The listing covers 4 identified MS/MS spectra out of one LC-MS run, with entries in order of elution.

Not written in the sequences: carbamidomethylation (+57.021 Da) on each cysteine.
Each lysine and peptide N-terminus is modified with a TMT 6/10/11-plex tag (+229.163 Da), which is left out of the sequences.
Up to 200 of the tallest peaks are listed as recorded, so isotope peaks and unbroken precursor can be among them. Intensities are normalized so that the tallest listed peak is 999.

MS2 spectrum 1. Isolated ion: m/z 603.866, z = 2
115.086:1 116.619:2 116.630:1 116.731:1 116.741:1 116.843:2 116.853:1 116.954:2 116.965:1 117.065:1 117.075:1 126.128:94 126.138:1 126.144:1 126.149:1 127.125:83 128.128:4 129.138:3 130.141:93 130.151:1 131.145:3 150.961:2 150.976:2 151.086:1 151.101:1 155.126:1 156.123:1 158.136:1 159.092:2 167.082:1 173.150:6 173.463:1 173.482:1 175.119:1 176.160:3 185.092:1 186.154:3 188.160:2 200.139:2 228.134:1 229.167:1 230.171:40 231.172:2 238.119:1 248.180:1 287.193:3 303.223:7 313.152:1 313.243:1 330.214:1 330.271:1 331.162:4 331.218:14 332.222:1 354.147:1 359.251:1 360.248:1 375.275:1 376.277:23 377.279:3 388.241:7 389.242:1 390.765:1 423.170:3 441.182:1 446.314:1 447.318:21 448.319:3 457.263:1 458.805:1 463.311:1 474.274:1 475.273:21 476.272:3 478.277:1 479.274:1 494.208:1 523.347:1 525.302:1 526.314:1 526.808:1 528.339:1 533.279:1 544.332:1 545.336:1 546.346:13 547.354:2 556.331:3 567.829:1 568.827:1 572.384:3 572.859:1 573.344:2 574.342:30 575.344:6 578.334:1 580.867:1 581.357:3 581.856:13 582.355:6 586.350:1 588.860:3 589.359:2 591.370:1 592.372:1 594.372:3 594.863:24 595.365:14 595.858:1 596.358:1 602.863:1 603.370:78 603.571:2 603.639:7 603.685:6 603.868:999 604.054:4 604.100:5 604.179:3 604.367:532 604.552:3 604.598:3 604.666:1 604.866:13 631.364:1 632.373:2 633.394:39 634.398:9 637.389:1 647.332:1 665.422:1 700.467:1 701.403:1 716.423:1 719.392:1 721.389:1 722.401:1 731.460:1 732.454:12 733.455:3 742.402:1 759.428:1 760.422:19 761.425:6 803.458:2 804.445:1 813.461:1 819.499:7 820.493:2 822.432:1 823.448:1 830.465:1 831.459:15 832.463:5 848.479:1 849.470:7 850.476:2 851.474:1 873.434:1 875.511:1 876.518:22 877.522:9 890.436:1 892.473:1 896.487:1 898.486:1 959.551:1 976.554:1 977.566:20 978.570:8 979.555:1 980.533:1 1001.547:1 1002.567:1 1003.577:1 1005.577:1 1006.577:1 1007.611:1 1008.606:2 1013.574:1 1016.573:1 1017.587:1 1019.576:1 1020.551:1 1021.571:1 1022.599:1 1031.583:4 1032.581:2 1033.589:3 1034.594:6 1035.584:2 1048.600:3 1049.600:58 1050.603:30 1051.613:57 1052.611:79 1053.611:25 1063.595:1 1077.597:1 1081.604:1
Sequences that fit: {"TGSVWAK": 0.98}
Fragment assignments:
  126.13 reporter
  127.13 reporter
  128.13 reporter
  129.14 reporter
  130.14 reporter
  131.15 reporter
  159.09 immonium W
  230.17 tag ion
  231.17 tag ion+i
  303.22 a1
  331.22 b1
  332.22 b1+i
  359.25 y1-17
  360.25 a2
  376.28 y1
  377.28 y1+i
  388.24 b2
  389.24 b2+i
  447.32 y2
  448.32 y2+i
  457.26 b3-18
  475.27 b3
  546.35 a4
  547.35 a4+i
  556.33 b4-18
  574.34 b4
  575.34 b4+i
  594.86 p-18^2
  595.37 p-18^2+i
  603.87 p^2
  633.39 y3
  634.40 y3+i
  760.42 b5
  761.43 b5+i
  819.50 y5
  831.46 b6
  832.46 b6+i
  876.52 y6
  877.52 y6+i

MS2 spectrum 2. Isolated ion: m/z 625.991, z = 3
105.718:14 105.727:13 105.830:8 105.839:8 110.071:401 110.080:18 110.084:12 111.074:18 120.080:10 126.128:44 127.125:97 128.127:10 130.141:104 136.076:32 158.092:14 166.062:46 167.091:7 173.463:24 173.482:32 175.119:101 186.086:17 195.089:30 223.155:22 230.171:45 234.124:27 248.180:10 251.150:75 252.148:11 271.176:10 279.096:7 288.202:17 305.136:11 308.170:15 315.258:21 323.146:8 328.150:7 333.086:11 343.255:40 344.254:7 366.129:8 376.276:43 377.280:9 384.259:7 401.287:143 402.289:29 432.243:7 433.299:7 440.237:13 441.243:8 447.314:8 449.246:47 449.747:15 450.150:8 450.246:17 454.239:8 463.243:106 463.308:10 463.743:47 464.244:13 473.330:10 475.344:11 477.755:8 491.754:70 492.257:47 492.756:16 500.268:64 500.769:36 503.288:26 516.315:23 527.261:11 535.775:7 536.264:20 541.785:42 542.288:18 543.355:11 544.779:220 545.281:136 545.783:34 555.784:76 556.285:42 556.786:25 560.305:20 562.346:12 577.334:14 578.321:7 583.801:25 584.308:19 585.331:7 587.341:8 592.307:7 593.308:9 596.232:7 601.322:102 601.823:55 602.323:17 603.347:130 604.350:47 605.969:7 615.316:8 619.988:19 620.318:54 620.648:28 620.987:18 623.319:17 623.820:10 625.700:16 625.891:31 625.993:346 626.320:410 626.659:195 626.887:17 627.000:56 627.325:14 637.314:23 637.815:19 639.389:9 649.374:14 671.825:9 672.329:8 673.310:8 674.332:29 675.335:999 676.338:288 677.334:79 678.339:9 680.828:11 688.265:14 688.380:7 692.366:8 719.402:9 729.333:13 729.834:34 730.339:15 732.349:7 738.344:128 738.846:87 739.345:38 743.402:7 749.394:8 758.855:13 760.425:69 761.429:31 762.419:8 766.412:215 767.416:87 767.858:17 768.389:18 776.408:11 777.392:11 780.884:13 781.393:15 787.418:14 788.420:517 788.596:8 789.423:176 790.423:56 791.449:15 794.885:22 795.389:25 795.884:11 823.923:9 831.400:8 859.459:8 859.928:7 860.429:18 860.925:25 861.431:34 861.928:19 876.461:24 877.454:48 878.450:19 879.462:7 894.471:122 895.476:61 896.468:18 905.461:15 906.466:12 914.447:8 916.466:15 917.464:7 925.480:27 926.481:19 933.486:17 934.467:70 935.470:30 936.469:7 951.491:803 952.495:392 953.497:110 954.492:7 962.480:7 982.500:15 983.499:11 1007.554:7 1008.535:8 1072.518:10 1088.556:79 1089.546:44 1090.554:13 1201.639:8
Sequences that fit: {"ICGDIHGQYSDLLR": 0.99}
Fragment assignments:
  110.07 immonium H
  111.07 immonium H+i
  126.13 reporter
  127.13 reporter
  128.13 reporter
  130.14 reporter
  136.08 immonium Y
  158.09 y1-17
  167.09 int. HG-28
  175.12 y1
  186.09 int. GQ
  195.09 int. HG
  223.16 int. IH-28
  230.17 tag ion
  251.15 int. IH
  271.18 y2-17
  288.20 y2
  308.17 int. IHG
  315.26 a1
  323.15 int. HGQ
  333.09 int. CGD
  343.26 b1
  366.13 int. YSD
  384.26 y3-17
  401.29 y3
  402.29 y3+i
  454.24 b6-18^2
  463.24 b6^2
  463.74 b6^2+i
  464.24 b6^2+2i
  491.75 b7^2
  492.26 b7^2+i
  492.76 b7^2+2i
  503.29 b2
  516.32 y4
  535.78 y9-18^2
  536.26 y9-17^2
  544.78 y9^2
  545.28 y9^2+i
  545.78 y9^2+2i
  555.78 b8^2
  556.29 b8^2+i
  556.79 b8^2+2i
  560.31 b3
  585.33 y5-18
  601.32 y10^2
  601.82 y10^2+i
  602.32 y10^2+2i
  603.35 y5
  604.35 y5+i
  619.99 p-18^3
  620.32 p-17^3
  620.65 p-17^3+i
  620.99 p-17^3+2i
  625.99 p^3
  637.31 b9^2
  637.82 b9^2+i
  671.83 b10-18^2
  672.33 b10-18^2+i
  675.34 b4
  676.34 b4+i
  680.83 b10^2
  729.33 b11-18^2
  729.83 b11-17^2
  730.34 b11-17^2+i
  738.34 b11^2
  738.85 b11^2+i
  739.35 b11^2+2i
  760.43 a5
  761.43 a5+i
  766.41 y6
  767.42 y6+i
  788.42 b5
  789.42 b5+i
  790.42 b5+2i
  794.89 b12^2
  795.39 b12^2+i
  795.88 b12^2+2i
  876.46 y7-18
  894.47 y7
  895.48 y7+i
  925.48 b6
  926.48 b6+i
  933.49 y8-18
  934.47 y8-17
  935.47 y8-17+i
  936.47 y8-17+2i
  951.49 y8
  952.50 y8+i
  953.50 y8+2i
  982.50 b7
  983.50 b7+i
  1088.56 y9
  1201.64 y10

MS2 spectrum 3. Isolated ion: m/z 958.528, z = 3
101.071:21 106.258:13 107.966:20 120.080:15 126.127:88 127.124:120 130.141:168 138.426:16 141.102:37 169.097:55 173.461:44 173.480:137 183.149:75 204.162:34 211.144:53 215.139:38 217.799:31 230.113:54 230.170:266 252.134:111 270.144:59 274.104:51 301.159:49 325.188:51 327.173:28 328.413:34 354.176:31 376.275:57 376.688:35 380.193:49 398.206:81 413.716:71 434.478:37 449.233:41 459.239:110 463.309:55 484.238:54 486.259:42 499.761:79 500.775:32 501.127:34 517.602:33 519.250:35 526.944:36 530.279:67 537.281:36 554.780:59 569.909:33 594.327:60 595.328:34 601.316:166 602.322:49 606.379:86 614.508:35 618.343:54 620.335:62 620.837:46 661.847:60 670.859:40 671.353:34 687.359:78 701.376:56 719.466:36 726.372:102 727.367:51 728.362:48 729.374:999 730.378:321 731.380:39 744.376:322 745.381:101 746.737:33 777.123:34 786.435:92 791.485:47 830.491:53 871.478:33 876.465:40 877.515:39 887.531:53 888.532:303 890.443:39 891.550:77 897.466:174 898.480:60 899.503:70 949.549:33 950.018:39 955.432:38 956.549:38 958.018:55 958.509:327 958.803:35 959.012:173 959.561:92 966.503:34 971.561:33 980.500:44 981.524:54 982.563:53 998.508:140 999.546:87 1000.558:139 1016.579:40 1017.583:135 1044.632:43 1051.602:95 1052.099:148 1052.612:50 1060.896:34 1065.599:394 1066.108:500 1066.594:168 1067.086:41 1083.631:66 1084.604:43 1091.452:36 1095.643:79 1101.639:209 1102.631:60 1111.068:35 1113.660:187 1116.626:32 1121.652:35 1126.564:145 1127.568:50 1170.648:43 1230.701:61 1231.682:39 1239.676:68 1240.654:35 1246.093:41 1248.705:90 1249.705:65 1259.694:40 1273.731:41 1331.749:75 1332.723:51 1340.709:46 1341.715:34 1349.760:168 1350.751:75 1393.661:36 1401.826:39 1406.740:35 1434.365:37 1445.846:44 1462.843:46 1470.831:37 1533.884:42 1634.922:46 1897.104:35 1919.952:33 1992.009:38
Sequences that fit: {"NDAAQPATQITALTFKPLDGTLE": 0.99}
Fragment assignments:
  101.07 immonium Q
  120.08 immonium F
  126.13 reporter
  127.12 reporter
  130.14 reporter
  141.10 int. PA-28
  169.10 int. PA
  183.15 int. PL-28
  211.14 int. PL
  215.14 int. IT
  230.11 int. TQ
  230.17 tag ion
  252.13 int. PAT-18
  270.14 int. PAT
  274.10 int. DGT
  398.21 int. QPAT
  459.24 b2
  484.24 int. PLDGT
  530.28 b3
  601.32 b4
  602.32 b4+i
  606.38 int. TFK
  701.38 a5
  719.47 int. LTFK
  726.37 y7-18
  729.37 b5
  730.38 b5+i
  731.38 b5+2i
  744.38 y7
  745.38 y7+i
  897.47 b7
  980.50 b8-18
  998.51 b8
  1065.60 b16^2
  1066.11 b16^2+i
  1083.63 y8-18
  1084.60 y8-17
  1101.64 y8
  1126.56 b9
  1127.57 b9+i
  1170.65 b18^2
  1230.70 y9-18
  1231.68 y9-17
  1239.68 b10
  1248.71 y9
  1249.71 y9+i
  1331.75 y10-18
  1332.72 y10-17
  1340.71 b11
  1341.72 b11+i
  1349.76 y10
  1462.84 y11
  1533.88 y12
  1634.92 y13

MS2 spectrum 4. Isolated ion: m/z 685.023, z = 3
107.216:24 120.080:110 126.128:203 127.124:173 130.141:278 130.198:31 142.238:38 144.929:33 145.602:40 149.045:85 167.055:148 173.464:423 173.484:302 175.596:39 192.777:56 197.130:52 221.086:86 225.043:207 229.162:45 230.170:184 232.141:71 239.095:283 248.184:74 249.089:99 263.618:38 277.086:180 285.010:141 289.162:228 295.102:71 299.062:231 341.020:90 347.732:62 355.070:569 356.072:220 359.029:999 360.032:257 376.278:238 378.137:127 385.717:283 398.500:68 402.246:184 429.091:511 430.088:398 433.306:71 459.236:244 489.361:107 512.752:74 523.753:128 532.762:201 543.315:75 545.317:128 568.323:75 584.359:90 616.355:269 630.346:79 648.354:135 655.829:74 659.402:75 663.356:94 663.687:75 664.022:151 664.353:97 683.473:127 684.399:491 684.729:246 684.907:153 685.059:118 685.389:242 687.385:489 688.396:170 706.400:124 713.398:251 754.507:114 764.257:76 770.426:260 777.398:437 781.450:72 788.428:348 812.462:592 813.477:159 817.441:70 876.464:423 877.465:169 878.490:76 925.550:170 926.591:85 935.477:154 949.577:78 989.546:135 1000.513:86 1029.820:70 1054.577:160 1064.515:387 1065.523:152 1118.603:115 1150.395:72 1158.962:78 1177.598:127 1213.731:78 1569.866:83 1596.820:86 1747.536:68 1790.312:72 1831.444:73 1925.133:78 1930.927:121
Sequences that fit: {"VTDAATM[+15.9949]EIVEM[+15.9949]VLGGR": 0.99}
Fragment assignments:
  126.13 reporter
  127.12 reporter
  130.14 reporter
  230.17 tag ion
  232.14 y2
  289.16 y3
  378.14 int. TM[+15.9949]E
  402.25 y4
  545.32 b3
  616.36 b4
  648.35 y6
  663.69 p-64^3
  664.02 p-64^3+i
  664.35 p-64^3+2i
  687.39 b5
  713.40 y7-64
  770.43 b6-18
  777.40 y7
  788.43 b6
  812.46 y8-64
  876.46 y8
  877.47 y8+i
  925.55 y9-64
  935.48 b7
  989.55 y9
  1000.51 b8-64
  1064.52 b8
  1065.52 b8+i
  1118.60 y10
  1177.60 b9

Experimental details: The sample derives from Chlamydomonas reinhardtii. Sample details: material: extracellular vesicles from culture medium. Proteins were digested with trypsin. The fragmentation method was HCD, and the measurements were made on Orbitrap Fusion.